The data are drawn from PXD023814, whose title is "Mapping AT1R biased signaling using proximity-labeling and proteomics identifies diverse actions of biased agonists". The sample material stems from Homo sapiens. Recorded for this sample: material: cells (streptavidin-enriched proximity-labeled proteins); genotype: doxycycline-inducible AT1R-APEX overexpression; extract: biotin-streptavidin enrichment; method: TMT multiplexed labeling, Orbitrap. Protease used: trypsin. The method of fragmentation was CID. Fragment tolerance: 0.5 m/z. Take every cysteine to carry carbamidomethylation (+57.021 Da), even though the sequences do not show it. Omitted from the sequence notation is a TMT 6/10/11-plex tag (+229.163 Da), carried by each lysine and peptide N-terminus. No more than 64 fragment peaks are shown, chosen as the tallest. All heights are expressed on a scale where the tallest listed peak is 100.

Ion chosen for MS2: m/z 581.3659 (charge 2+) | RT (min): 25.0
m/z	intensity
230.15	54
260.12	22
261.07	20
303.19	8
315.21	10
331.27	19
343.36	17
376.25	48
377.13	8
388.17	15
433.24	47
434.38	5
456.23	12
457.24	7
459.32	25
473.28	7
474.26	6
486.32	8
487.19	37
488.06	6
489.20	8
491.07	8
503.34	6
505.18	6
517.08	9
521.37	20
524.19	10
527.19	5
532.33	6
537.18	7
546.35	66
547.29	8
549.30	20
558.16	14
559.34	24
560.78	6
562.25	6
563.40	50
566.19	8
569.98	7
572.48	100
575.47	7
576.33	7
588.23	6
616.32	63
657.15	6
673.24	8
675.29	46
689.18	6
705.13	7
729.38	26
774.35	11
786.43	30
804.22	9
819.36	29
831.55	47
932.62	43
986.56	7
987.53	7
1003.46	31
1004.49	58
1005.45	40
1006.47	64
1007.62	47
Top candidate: TGVELGK (0.99)
Mods: only the fixed ones
Calculated monoisotopic mass: 1160.7171 Da
Mass error: +0.2 ppm
Bond coverage: 6 of 6
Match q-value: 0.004
Taxon: Homo sapiens
Measured neutral mass: 1160.717 Da
Fragment annotation: [(376.25, "y1"), (433.24, "y2"), (546.35, "y3"), (675.29, "y4"), (774.35, "y5"), (831.55, "y6"), (331.27, "b1"), (388.17, "b2"), (487.19, "b3"), (616.32, "b4"), (729.38, "b5"), (786.43, "b6"), (303.19, "a1"), (459.32, "a3"), (588.23, "a4"), (572.48, "precursor-18^2"), (377.13, "y1 isotope"), (434.38, "y2 isotope"), (488.06, "b3 isotope"), (547.29, "y3 isotope")]